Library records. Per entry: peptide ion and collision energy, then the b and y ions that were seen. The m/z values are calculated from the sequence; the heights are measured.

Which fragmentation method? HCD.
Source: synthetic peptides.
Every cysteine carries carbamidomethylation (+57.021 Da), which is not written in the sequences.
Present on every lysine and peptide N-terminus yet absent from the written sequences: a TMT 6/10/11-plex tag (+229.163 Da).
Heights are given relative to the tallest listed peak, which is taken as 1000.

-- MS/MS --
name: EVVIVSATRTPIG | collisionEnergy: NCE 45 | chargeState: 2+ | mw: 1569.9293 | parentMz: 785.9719
189.123/70 [y2]
286.176/210 [y3]
358.208/40 [y7++]
359.213/1000 [b1]
387.224/50 [y4]
458.281/700 [b2]
543.325/10 [y5]
557.350/730 [b3]
592.864/20 [b9++]
644.373/20 [y6]
670.434/510 [b4]
715.410/30 [y7]
769.502/150 [b5]
802.442/60 [y8]
856.534/70 [b6]
901.510/70 [y9]
927.571/20 [b7]
1014.594/50 [y10]
1028.619/30 [b8]
1113.663/40 [y11]
1212.731/30 [y12]

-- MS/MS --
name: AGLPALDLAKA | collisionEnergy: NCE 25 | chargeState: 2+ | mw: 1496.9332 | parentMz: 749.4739
301.207/150 [b1]
358.229/110 [b2]
447.313/90 [y2]
471.313/1000 [b3]
514.321/30 [y8++]
518.350/60 [y3]
568.366/10 [b4]
631.434/330 [y4]
639.403/50 [b5]
704.950/480 [b10++]
746.461/70 [y5]
752.487/50 [b6]
859.545/30 [y6]
867.514/200 [b7]
980.598/20 [b8]
1027.635/380 [y8]
1051.635/20 [b9]
1197.740/40 [y10]

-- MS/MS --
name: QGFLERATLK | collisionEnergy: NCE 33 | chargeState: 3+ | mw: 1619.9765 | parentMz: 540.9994
120.081/70 [imm. F]
358.229/230 [b1]
376.276/1000 [y1]
409.276/830 [y5++]
415.250/70 [b2]
480.777/700 [b6++]
489.360/480 [y2]
516.295/140 [b7++]
530.340/80 [y7++]
562.319/550 [b3]
566.819/100 [b8++]
590.407/490 [y3]
603.874/100 [y8++]
623.361/170 [b9++]
632.385/900 [y9++]
661.445/660 [y4]
675.403/480 [b4]
804.445/390 [b5]

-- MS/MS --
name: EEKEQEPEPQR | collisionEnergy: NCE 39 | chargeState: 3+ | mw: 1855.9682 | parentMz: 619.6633
175.119/960 [y1]
303.178/30 [y2]
359.213/220 [b1]
400.230/1000 [y3]
423.260/110 [b3++]
487.782/280 [b4++]
488.255/180 [b2]
529.273/60 [y4]
551.811/400 [b5++]
616.332/800 [b6++]
626.326/780 [y5]
664.859/210 [b7++]
685.367/100 [y9++]
729.380/600 [b8++]
749.889/110 [y10++]
755.368/90 [y6]
777.906/30 [b9++]
841.935/220 [b10++]
883.427/160 [y7]
1012.469/90 [y8]
1102.615/60 [b5]
1231.657/40 [b6]

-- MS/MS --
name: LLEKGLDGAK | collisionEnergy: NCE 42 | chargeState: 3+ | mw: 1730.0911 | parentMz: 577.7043
343.254/630 [b1]
376.276/620 [y1]
447.313/100 [y2]
456.338/230 [b2]
471.823/120 [b4++]
500.334/130 [b5++]
504.334/1000 [y3]
556.876/60 [b6++]
573.866/210 [y7++]
585.381/290 [b3]
614.389/560 [b7++]
619.361/240 [y4]
638.387/120 [y8++]
642.900/110 [b8++]
678.419/70 [b9++]
694.929/220 [y9++]
732.445/70 [y5]
789.467/520 [y6]

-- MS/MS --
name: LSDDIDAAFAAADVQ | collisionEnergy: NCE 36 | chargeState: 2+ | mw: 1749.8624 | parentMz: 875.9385
147.076/350 [y1]
246.145/150 [y2]
343.254/70 [b1]
430.286/30 [b2]
432.209/20 [y4]
545.313/110 [b3]
660.340/340 [b4]
773.424/140 [b5]
888.451/600 [b6]
959.488/380 [b7]
1030.525/1000 [b8]
1177.594/170 [b9]
1248.631/90 [b10]
1319.668/30 [b11]
1505.732/30 [b13]

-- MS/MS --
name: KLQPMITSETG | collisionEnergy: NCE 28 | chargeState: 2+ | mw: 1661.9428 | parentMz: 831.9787
177.087/70 [y2]
306.130/20 [y3]
393.162/20 [y4]
494.209/60 [y5]
528.836/500 [b5++]
585.378/730 [b6++]
587.428/80 [b1]
607.293/20 [y6]
635.901/610 [b7++]
679.418/330 [b8++]
700.512/70 [b2]
743.939/1000 [b9++]
794.463/620 [b10++]
828.571/380 [b3]
835.387/120 [y8]
1056.664/80 [b5]
1169.748/110 [b6]
1270.796/40 [b7]
1357.828/20 [b8]
1486.870/10 [b9]